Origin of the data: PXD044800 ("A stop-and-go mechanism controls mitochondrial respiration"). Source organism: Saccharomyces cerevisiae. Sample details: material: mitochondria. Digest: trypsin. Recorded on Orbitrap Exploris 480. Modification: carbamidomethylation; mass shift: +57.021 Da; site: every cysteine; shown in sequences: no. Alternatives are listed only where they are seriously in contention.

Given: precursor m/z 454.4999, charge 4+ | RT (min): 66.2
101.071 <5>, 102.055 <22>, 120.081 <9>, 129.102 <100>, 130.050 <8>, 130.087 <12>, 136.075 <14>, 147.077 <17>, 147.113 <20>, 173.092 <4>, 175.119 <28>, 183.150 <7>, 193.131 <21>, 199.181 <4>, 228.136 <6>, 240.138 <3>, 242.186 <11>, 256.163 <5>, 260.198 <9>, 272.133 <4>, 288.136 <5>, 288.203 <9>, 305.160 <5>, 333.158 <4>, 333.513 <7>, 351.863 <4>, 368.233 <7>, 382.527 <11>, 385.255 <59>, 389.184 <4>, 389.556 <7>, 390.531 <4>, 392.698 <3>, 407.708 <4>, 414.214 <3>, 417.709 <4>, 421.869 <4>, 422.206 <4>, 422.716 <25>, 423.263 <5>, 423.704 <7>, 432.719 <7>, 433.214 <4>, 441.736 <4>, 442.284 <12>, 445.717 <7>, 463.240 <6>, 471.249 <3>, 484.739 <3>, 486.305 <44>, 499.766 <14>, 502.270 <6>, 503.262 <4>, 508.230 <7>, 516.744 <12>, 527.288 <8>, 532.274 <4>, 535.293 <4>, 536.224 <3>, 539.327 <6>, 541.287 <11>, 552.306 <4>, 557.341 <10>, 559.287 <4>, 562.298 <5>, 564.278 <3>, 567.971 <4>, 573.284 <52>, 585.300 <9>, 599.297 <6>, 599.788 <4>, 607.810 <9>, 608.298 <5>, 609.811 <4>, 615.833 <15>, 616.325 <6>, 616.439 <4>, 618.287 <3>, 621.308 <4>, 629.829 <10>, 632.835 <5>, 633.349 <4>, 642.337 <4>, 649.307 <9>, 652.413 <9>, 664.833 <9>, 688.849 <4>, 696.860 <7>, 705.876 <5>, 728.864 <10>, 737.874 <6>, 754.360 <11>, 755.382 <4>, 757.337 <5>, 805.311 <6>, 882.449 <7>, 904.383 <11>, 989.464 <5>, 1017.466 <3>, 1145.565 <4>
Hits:
- IKVQEDREM(ox)IATPIR - 0.99
Modifications: oxidation on M9; Calculated monoisotopic mass: 1813.9720 Da; Error: -0.8 ppm; Precursor neutral mass: 1813.970 Da; Residues whose order the peaks leave open: Q4-E8
Peaks accounted for: 101.071 -> imm(Q) | 102.055 -> imm(E) | 175.119 -> y1 | 193.131 -> y3 2+ | 242.186 -> b2 | 288.203 -> y2 | 333.513 -> b8 3+ | 368.233 -> y3-NH3 | 382.527 -> b9 3+ | 385.255 -> y3 | 433.214 -> internal M(ox)IAT | 486.305 -> y4 | 499.766 -> b8 2+ | 539.327 -> y5-H2O | 557.341 -> y5 | 564.278 -> b9-H2O 2+ | 567.971 -> y14 3+ | 573.284 -> b9 2+ | 621.308 -> b10-NH3 2+ | 629.829 -> b10 2+ | 652.413 -> y6-H2O | 664.833 -> y11-H2O 2+ | 705.876 -> y12-CH4SO 2+ | 728.864 -> y12-H2O 2+ | 737.874 -> y12 2+ | 755.382 -> b13-H2O 2+ | 1145.565 -> b9